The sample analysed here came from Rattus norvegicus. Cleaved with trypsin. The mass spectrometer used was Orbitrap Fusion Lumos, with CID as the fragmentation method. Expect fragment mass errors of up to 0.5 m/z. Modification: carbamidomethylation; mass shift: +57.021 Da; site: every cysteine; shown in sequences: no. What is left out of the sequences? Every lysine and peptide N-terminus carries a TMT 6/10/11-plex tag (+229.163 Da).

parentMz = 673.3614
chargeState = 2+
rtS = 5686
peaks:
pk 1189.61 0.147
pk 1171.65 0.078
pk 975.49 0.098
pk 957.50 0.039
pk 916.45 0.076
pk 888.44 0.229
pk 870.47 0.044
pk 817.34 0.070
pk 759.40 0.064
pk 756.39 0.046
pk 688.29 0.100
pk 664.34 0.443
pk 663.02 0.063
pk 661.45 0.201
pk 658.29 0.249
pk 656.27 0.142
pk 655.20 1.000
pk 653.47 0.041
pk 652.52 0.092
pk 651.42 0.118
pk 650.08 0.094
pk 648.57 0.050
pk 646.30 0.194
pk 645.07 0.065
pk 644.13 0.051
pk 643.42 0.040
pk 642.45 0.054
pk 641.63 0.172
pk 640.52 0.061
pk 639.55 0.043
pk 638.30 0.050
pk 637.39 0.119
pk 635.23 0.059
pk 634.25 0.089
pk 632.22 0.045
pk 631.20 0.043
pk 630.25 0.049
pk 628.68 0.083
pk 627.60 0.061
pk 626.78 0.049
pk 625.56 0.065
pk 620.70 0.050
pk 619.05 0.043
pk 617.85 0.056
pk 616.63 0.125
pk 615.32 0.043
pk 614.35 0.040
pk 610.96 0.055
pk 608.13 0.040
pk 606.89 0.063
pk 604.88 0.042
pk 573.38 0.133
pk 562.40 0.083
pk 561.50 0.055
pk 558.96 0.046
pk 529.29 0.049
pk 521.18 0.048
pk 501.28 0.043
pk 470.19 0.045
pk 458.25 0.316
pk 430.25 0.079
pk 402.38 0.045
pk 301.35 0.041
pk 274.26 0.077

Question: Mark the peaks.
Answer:
274.26 → y2
458.25 → y4
688.29 → y6
817.34 → y7
916.45 → y8
301.35 → b1
430.25 → b2
529.29 → b3
658.29 → b4
759.40 → b5
888.44 → b6
975.49 → b7
1171.65 → b9
870.47 → b6-H2O
957.50 → b7-H2O
402.38 → a2
501.28 → a3
664.34 → precursor-H2O++

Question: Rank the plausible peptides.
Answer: AEVETESPVR [99%]